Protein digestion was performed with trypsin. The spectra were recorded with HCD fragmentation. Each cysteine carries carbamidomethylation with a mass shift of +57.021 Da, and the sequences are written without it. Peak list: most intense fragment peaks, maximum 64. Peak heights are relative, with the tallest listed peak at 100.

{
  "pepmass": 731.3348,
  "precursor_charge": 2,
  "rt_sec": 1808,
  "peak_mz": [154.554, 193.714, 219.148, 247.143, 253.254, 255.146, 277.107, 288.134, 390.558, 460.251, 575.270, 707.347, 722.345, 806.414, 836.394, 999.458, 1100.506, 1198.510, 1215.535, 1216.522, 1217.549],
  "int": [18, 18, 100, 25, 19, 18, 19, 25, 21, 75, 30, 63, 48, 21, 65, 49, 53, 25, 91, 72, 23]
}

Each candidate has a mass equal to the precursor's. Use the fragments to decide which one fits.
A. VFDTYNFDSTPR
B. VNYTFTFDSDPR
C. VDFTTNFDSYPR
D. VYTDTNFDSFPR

Best fit: A
Counting the matched b and y ions gives 8 for A, 0 for B, 2 for C and 0 for D.

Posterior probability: 0.99
Assigned peaks:
219.15 a2
247.14 b2
255.15 y2-NH3
460.25 y4
575.27 y5
722.35 y6
836.39 y7
999.46 y8
1100.51 y9
1198.51 y10-NH3
1215.54 y10